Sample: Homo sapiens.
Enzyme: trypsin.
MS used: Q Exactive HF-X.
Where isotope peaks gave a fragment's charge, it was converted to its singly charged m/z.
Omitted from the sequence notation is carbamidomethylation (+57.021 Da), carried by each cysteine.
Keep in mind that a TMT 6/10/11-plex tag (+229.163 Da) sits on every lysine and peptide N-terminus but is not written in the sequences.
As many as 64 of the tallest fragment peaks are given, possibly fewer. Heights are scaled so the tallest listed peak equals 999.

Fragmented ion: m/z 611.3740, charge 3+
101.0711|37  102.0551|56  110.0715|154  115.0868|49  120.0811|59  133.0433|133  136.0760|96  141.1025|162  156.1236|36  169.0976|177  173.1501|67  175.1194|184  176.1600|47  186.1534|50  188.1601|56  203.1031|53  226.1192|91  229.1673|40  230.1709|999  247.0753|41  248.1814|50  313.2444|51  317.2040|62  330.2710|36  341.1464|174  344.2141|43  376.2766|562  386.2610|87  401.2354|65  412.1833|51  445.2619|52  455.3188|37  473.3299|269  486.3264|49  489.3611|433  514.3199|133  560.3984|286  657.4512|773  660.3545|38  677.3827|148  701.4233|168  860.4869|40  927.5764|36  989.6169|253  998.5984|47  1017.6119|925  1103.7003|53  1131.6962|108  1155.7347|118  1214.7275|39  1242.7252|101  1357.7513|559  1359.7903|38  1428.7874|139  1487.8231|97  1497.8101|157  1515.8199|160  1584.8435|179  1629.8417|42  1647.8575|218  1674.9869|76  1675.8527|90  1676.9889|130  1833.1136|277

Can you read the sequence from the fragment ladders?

The 3+ precursor at m/z 611.3740 corresponds to a neutral mass of 1831.100 Da.

y fragments, read from the C-terminus, starting with one water and one proton (19.018):
y1 376.2766: +357.2588 = K(+229.16)
y2 473.3299: +97.0533 = P
y4 701.4233: +228.0934 = a gap that may be D + L/I, or E + V, or M + P, or N + N (this step gives no order)
y6 1155.7347: +454.3114 = a gap that may be K(+229.16) + P (this step gives no order)
How far from the last y ion to MH+? 676.37 = unidentified residues

We read the b series from the N-terminus, starting from a proton (1.007):
b1 344.2141: +343.2068 = N with the terminal +229.16
b2 401.2354: +57.0213 = G
b3 514.3199: +113.0845 = L/I
b4 677.3827: +163.0628 = Y
b6 1131.6962: +454.3135 = a gap that may be K(+229.16) + P (this step gives no order)
b8 1359.7903: +228.0941 = a gap that may be D + L/I, or E + V, or M + P, or N + N (this step gives no order)
Whole peptide (MH+, less water) minus the last b ion: 454.31 = a gap that may be K(+229.16) + P (this step gives no order)

What the steps support is NGLY<gap 454.3135><gap 228.0941>PK; they leave the rest open. L stands for leucine or isoleucine, which have the same mass.

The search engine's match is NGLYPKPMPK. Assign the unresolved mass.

454.3135: PK(+229.16), 454.311 by calculation
228.0941: PM, 228.093 by calculation
Whole peptide: calculated 1831.100 Da, measured 1831.100.

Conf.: firm
Peak annotations:
376.28,y1
473.33,y2
701.42,y4
1155.73,y6
344.21,b1
401.24,b2
514.32,b3
677.38,b4
1131.70,b6
1359.79,b8
455.32,y2-H2O
660.35,b4-NH3
486.33,a3
1103.70,a6
136.08,imm. Y
230.17,tag ion